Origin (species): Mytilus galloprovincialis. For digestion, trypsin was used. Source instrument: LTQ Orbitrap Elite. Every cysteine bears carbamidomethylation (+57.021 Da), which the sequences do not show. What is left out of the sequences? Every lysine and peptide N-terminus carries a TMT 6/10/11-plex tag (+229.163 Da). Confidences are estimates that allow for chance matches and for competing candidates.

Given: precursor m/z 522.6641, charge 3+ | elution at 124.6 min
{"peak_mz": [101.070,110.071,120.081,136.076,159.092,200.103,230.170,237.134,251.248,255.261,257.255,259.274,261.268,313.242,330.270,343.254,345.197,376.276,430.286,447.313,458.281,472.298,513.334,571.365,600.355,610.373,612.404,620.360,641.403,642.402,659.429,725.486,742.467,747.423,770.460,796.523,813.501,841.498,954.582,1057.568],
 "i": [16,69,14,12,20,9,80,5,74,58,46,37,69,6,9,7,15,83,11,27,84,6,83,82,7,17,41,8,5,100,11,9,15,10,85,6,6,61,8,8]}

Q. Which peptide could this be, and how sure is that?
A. DLLAQAIVHK
Probability correct: 0.99

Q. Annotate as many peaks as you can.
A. 101.070 [immonium Q], 110.071 [immonium H], 200.103 [AQ internal], 230.170 [intact tag], 237.134 [VH internal], 345.197 [b1+], 376.276 [y1+], 430.286 [a2+], 458.281 [b2+], 513.334 [y2+], 571.365 [b3+], 612.404 [y3+], 642.402 [b4+], 725.486 [y4+], 742.467 [a5+], 770.460 [b5+], 796.523 [y5+], 813.501 [a6+], 841.498 [b6+], 954.582 [b7+]

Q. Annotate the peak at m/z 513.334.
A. The peak at m/z 513.334 belongs to y2+, i.e. the last 2 residues (HK), charge 1+.